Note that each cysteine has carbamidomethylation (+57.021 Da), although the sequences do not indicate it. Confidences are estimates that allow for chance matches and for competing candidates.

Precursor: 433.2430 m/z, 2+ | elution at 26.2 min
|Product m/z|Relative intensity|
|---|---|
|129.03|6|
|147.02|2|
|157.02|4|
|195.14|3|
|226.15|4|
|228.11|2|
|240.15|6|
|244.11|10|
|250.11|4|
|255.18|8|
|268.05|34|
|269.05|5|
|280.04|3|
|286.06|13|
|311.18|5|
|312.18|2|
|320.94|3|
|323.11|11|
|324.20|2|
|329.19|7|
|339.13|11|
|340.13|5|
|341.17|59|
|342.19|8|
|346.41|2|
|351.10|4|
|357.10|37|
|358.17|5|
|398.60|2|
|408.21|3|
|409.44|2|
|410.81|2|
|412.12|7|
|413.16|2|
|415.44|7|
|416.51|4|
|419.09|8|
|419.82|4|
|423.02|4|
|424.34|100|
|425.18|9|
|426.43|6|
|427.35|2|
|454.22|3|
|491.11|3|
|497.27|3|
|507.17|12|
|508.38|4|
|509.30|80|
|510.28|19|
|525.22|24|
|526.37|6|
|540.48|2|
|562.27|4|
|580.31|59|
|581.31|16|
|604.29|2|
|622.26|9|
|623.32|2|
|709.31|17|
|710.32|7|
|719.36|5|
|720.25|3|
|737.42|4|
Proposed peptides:
  [+27.9949]-KEAPAPPK	probable, 85%
Mods: formylation on the N-terminus; Molecular formula: C39H64N10O12; Matched intensity: 80%; Backbone bonds with an ion: 7 of 7
Annotated peaks:
147.02 → y1
157.02 → b1
244.11 → y2
268.05 → b2-H2O
286.06 → b2
323.11 → y3-H2O
329.19 → a3
339.13 → b3-H2O
341.17 → y3
357.10 → b3
358.17 → b3 iso1
412.12 → y4
413.16 → y4 iso1
424.34 → precursor-H2O^2
454.22 → b4
507.17 → b5-H2O
509.30 → y5
510.28 → y5 iso1
525.22 → b5
526.37 → b5 iso1
580.31 → y6
581.31 → y6 iso1
604.29 → b6-H2O
622.26 → b6
623.32 → b6 iso1
709.31 → y7
710.32 → y7 iso1
719.36 → b7
720.25 → b7 iso1

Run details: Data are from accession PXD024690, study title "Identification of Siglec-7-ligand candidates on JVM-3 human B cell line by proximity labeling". Organism of origin: Homo sapiens. Siglec-7-Fc/anti-FLAG-HRP proximity biotin-tyramide labeling of JVM-3 cells; streptavidin pull-down, short SDS-PAGE, in-gel trypsin digestion; LC-MS/MS on Orbitrap Elite. Sample conditions: strain: JVM-3; material: cells; treatment: Siglec-7-Fc bait; extract: streptavidin pull-down of proximity-biotinylated proteins. The protein sample was treated with trypsin for digestion. How were the spectra acquired? On LTQ Orbitrap Elite, using CID. Fragments were measured at unit resolution, so match them within 0.5 m/z.